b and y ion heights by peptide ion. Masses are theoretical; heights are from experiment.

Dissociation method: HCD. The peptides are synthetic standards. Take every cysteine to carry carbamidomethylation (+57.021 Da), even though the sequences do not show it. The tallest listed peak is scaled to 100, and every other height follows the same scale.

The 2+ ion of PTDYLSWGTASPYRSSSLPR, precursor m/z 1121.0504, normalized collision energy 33
175.119:5 = y1
199.108:4 = b2
272.172:14 = y2
314.135:23 = b3
477.198:19 = b4
590.282:5 = b5
646.352:12 = y6
782.897:11 = y14++
826.413:4 = y15++
964.487:100 = y17++
1022.000:6 = y18++

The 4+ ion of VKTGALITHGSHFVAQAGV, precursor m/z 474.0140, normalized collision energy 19
118.086:25 = y1
175.108:25 = y2
228.171:8 = b2
246.145:3 = y3
445.241:2 = y5
450.582:4 = b13+++
483.605:8 = b14+++
507.284:11 = b15+++
544.309:9 = y6
549.970:100 = b16+++
573.649:61 = b17+++
592.657:67 = b18+++
598.660:3 = y18+++
601.836:3 = b12++
675.370:5 = b13++
724.904:10 = b14++
760.423:16 = b15++
824.452:20 = b16++

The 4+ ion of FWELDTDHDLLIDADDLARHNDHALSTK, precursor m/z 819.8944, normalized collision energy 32
147.113:19 = y1
248.160:8 = y2
334.155:96 = b2
448.277:14 = y4
463.198:22 = b3
519.314:9 = y5
555.276:5 = y15+++
580.238:7 = b9++
625.323:10 = y11++
631.313:10 = y17+++
636.780:6 = b10++
656.373:36 = y6
681.865:28 = y12++
739.379:34 = y13++
790.731:10 = y21+++
796.892:21 = y14++
829.074:7 = y22+++
832.411:49 = y15++
862.756:19 = y23+++
885.442:5 = y8
889.924:72 = y16++
901.099:30 = y24+++
938.793:49 = y25+++
946.466:57 = y17++
981.807:100 = y26+++
1003.008:32 = y18++
1022.501:11 = y9
1043.834:21 = y27+++
1059.551:27 = y19++
1117.064:25 = y20++
1185.594:14 = y21++
1272.553:12 = b10
1385.637:9 = b11

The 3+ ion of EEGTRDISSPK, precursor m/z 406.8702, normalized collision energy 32
147.113:27 = y1
244.166:100 = y2
259.092:11 = b2
331.198:19 = y3
401.725:10 = y7++
418.230:29 = y4
452.248:9 = y8++
480.759:79 = y9++
531.314:4 = y5
545.280:9 = y10++
646.341:6 = y6

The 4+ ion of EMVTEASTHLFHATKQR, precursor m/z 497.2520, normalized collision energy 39
175.119:95 = y1
261.090:17 = b2
302.182:3 = y5++
303.178:18 = y2
370.712:28 = y6++
379.881:8 = y9+++
431.272:17 = y3
442.574:11 = y11+++
444.246:19 = y7++
500.788:21 = y8++
532.320:56 = y4
569.317:62 = y9++
603.357:98 = y5
619.841:19 = y10++
663.357:43 = y11++
698.876:73 = y12++
740.416:83 = y6
763.397:29 = y13++
778.364:41 = b14++
813.921:23 = y14++
887.485:100 = y7
1000.569:56 = y8
1137.628:13 = y9

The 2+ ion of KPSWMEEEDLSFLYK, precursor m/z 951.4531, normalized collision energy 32
147.113:54 = y1
226.155:51 = b2
310.176:100 = y2
313.187:7 = b3
423.260:30 = y3
499.266:11 = b4
566.734:14 = b9++
570.329:25 = y4
630.307:13 = b5
657.361:22 = y5
666.792:11 = b11++
740.327:5 = b12++
759.349:10 = b6
770.445:28 = y6
885.472:12 = y7
887.406:26 = y14++
888.392:14 = b7
1014.514:13 = y8
1017.435:15 = b8
1132.462:36 = b9
1143.557:21 = y9
1245.546:15 = b10
1272.599:31 = y10
1332.578:43 = b11
1403.640:37 = y11
1479.646:53 = b12
1589.719:15 = y12
1592.730:35 = b13
1676.751:32 = y13
1755.793:7 = b14
1773.804:25 = y14

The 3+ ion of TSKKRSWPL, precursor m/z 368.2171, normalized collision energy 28
132.102:77 = y1
189.087:11 = b2
229.155:46 = y2
415.234:8 = y3
437.748:100 = b7++
457.782:17 = y7++
486.275:50 = b8++
501.298:33 = y8++
786.462:6 = y6
874.489:5 = b7

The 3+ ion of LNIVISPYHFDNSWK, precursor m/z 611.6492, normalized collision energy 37
147.113:17 = y1
228.134:100 = b2
333.192:8 = y2
341.218:13 = b3
420.224:4 = y3
440.287:2 = b4
467.214:23 = y7++
534.267:12 = y4
548.746:7 = y8++
597.272:26 = y9++
640.788:20 = y10++
649.294:11 = y5
697.330:3 = y11++
796.362:27 = y6
933.421:28 = y7
1096.485:9 = y8
1193.537:19 = y9
1280.569:13 = y10
1393.654:3 = y11

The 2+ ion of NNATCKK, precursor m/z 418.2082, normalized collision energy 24
147.113:30 = y1
229.093:52 = b2
300.130:26 = b3
304.165:12 = y5++
361.187:52 = y6++
401.178:60 = b4
435.238:16 = y3
536.286:55 = y4
607.323:100 = y5
721.366:24 = y6

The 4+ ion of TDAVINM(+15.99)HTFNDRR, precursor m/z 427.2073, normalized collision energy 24
166.114:8 = y2++
175.119:2 = y1
217.082:38 = b2
288.119:8 = b3
331.220:5 = y2
387.187:2 = b4
402.853:9 = y9+++
404.707:8 = y6++
440.547:49 = y10+++
473.236:13 = y7++
473.570:27 = y11+++
497.249:36 = y12+++
535.591:10 = y13+++
546.754:9 = y8++
603.775:65 = y9++
660.317:100 = y10++
709.852:17 = y11++